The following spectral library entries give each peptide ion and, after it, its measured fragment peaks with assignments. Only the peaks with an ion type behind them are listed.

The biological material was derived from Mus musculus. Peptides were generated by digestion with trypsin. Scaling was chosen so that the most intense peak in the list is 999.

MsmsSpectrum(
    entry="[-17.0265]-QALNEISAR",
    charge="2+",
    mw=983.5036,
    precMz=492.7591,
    mz=[101.071, 102.055, 112.087, 155.081, 157.109, 158.093, 175.119, 183.077, 246.156, 268.166, 296.160, 316.162, 333.188, 357.176, 410.204, 446.274, 539.246, 557.304, 575.315, 672.329, 689.356],
    I=[49, 240, 50, 61, 48, 154, 999, 47, 130, 56, 96, 47, 637, 60, 71, 475, 142, 88, 356, 173, 367],
    ann=["immonium Q", "immonium E", "immonium R-NH3", "a2", "y1-H2O", "y1-NH3", "y1", "b2", "y2", "a3", "b3", "y3-NH3", "y3", "internal LNE", "b4", "y4", "b5", "y5-H2O", "y5", "y6-NH3", "y6"]
)
Probability: 0.99

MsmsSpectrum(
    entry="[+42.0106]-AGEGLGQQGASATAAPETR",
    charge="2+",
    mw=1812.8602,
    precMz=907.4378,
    mz=[101.071, 102.055, 143.117, 171.076, 171.111, 173.092, 175.119, 186.086, 187.072, 244.092, 272.123, 276.166, 299.170, 300.119, 314.143, 339.127, 356.189, 357.140, 452.211, 470.224, 484.249, 485.237, 502.262, 509.231, 527.246, 573.297, 637.293, 644.333, 655.299, 664.317, 745.382, 765.350, 783.368, 816.418, 840.381, 893.405, 898.430, 898.932, 903.451, 974.486, 1013.491, 1031.510, 1141.548, 1142.528, 1159.571, 1287.621, 1344.647],
    I=[25, 22, 37, 28, 41, 25, 136, 54, 149, 323, 34, 243, 27, 187, 43, 53, 40, 653, 48, 221, 52, 87, 999, 21, 74, 374, 30, 147, 32, 25, 217, 34, 83, 160, 135, 24, 47, 73, 313, 128, 35, 454, 32, 56, 247, 61, 237],
    ann=["immonium Q", "immonium E", "internal GL-CO", "b2", "internal GL", "internal AT", "y1", "internal GQ", "internal GE", "internal GEG", "a3", "y2", "internal LGQ", "b3", "internal GQQ", "b4-H2O", "internal GLGQ", "b4", "b5-H2O", "b5", "y4-H2O", "y4-NH3", "y4", "b6-H2O", "b6", "y5", "b7-H2O", "y6", "b7", "y14-NH3^2", "y7", "b8-H2O", "b8", "y8", "b9", "b10-H2O", "precursor-H2O^2", "precursor-NH3^2", "y9", "y10", "y11-H2O", "y11", "y12-H2O", "y12-NH3", "y12", "y13", "y14"]
)
Probability: 0.99

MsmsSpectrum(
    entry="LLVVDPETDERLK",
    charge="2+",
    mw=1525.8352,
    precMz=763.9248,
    mz=[102.055, 129.102, 130.087, 147.113, 187.108, 199.180, 215.103, 227.175, 312.228, 314.171, 326.243, 397.317, 416.299, 425.311, 443.177, 485.254, 494.258, 528.312, 540.340, 545.341, 551.772, 601.308, 650.840, 660.369, 707.383, 728.325, 761.417, 890.455, 969.503, 970.483, 987.509, 1084.524, 1102.537, 1201.605, 1300.673],
    I=[14, 102, 27, 48, 68, 328, 42, 751, 19, 122, 324, 30, 32, 28, 13, 22, 288, 11, 39, 145, 93, 62, 86, 19, 28, 57, 77, 35, 40, 33, 999, 20, 311, 230, 115],
    ann=["immonium E", "y1-H2O", "y1-NH3", "y1", "internal VD-CO", "a2", "internal VD", "b2", "internal LVV", "internal VVD", "b3", "a4", "y3", "b4", "internal DPET", "y8-H2O^2", "y8^2", "y4-NH3", "b5", "y4", "y9^2", "y10^2", "y11^2", "y5", "y12^2", "internal PETDER", "y6", "y7", "y8-H2O", "y8-NH3", "y8", "y9-H2O", "y9", "y10", "y11"]
)
Probability: 0.99

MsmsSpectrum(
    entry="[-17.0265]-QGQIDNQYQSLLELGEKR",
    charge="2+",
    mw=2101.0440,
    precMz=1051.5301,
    mz=[101.071, 136.075, 175.119, 215.138, 243.107, 243.134, 297.119, 303.213, 343.160, 382.209, 406.174, 410.202, 432.257, 489.279, 525.231, 602.362, 639.274, 731.403, 750.301, 767.330, 780.909, 789.424, 844.489, 846.931, 913.371, 930.394, 957.574, 1043.016, 1044.605, 1145.494, 1172.663, 1335.728, 1463.786, 1577.827, 1578.832, 1692.846, 1693.863],
    I=[121, 179, 547, 71, 91, 135, 999, 337, 58, 316, 64, 345, 73, 449, 257, 449, 141, 445, 127, 395, 59, 153, 349, 95, 99, 288, 162, 189, 497, 64, 360, 405, 106, 61, 112, 92, 126],
    ann=["immonium Q", "immonium Y", "y1", "internal LE-CO", "internal NQ", "internal LE", "b3", "y2", "internal IDN", "a4", "internal NQY", "b4", "y3", "y4", "b5", "y5", "b6", "y6", "b7-NH3", "b7", "y13-NH3^2", "y13^2", "y7", "y14^2", "b8-NH3", "b8", "y8", "precursor-NH3^2", "y9", "b10", "y10", "y11", "y12", "y13", "y13 M+1", "y14", "y14 M+1"]
)
Probability: 0.99

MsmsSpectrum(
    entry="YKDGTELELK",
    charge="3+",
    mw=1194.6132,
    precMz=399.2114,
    mz=[102.055, 129.102, 130.086, 136.076, 147.113, 251.664, 260.196, 292.165, 371.230, 389.241, 502.323, 613.358],
    I=[218, 802, 299, 999, 540, 46, 289, 58, 277, 100, 173, 131],
    ann=["immonium E", "y1-H2O", "y1-NH3", "immonium Y", "y1", "y4^2", "y2", "b2", "y3-H2O", "y3", "y4", "y5-H2O"]
)
Probability: 0.99